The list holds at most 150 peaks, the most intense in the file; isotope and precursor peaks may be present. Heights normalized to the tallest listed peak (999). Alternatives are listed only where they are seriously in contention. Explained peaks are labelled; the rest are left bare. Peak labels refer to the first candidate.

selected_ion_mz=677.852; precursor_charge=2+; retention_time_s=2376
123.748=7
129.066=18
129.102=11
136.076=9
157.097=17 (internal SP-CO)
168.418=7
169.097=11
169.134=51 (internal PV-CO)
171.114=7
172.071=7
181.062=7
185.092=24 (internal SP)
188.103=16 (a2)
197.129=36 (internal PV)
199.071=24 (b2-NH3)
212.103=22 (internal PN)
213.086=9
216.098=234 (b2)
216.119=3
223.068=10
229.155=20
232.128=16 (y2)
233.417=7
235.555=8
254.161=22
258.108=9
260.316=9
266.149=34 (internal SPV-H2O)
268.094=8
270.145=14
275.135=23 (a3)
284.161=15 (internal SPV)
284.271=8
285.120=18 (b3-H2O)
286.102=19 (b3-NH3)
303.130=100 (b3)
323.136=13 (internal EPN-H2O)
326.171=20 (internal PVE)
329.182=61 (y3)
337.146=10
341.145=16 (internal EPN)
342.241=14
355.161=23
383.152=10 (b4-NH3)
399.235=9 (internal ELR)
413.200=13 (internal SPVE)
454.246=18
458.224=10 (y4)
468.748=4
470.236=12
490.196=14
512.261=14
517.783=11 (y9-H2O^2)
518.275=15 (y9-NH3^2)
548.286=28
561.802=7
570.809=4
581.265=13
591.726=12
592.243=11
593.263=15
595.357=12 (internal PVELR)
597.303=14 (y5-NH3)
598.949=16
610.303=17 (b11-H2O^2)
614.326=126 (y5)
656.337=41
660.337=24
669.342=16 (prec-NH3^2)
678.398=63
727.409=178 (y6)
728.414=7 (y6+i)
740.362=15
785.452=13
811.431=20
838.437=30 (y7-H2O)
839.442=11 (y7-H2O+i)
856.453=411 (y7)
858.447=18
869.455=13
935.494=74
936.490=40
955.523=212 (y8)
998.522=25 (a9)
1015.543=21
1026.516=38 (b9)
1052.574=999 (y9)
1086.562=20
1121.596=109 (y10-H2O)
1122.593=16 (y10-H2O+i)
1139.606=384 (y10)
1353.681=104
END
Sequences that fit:
1. TNSPVELREPNV: firm, 99%
PTMs: none
Calculated monoisotopic mass: 1353.6888 Da
Share of listed intensity explained: 79%
Bonds covered: 9 of 11
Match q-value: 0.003
Taxon: Homo sapiens
Neutral mass: 1353.689 Da

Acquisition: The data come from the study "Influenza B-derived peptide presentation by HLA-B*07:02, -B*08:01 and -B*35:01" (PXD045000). The sample material stems from Homo sapiens. Recorded for this sample: strain: C1R.B*07:02; material: B-lymphoblastoid cells; genotype: transfected with HLA-B*07:02; treatment: uninfected; extract: HLA class I peptides immunopurified with W6/32 antibody; fraction: pool 4. There was no protease digestion in this experiment. Spectra were acquired on Q Exactive.